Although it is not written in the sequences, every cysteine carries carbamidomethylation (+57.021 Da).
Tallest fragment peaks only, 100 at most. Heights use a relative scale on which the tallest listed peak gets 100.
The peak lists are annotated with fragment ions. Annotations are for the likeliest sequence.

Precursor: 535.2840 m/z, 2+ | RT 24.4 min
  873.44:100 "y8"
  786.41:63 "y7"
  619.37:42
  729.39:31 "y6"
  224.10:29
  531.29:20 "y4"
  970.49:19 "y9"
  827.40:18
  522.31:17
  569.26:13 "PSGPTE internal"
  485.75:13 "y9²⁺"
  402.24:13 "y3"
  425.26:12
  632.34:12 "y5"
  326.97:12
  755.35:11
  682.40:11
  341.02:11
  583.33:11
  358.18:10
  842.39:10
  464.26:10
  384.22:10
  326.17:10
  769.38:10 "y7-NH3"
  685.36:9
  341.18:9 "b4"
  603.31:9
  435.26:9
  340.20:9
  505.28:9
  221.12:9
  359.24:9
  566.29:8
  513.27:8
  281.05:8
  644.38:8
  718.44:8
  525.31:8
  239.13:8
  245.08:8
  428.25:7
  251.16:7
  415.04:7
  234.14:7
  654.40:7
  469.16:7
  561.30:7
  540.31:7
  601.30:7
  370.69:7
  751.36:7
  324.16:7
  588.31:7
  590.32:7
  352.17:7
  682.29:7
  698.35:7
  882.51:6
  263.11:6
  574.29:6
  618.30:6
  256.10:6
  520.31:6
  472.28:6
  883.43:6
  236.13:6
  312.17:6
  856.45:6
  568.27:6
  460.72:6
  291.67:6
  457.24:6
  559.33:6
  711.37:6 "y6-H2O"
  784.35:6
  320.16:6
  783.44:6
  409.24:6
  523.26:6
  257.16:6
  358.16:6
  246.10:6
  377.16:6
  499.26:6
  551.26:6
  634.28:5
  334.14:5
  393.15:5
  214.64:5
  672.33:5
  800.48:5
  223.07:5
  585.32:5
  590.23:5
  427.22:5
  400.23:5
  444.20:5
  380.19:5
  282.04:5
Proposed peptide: VPSGPTENLR, 99%
Cleavages seen: 7 of 9 | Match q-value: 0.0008 | Neutral mass: 1068.553 Da | Stretches of unproven order: N8-R10

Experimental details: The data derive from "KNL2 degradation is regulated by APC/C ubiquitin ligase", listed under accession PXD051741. Derived from Arabidopsis thaliana. The protease here was trypsin. Tandem mass spectra were obtained on maXis.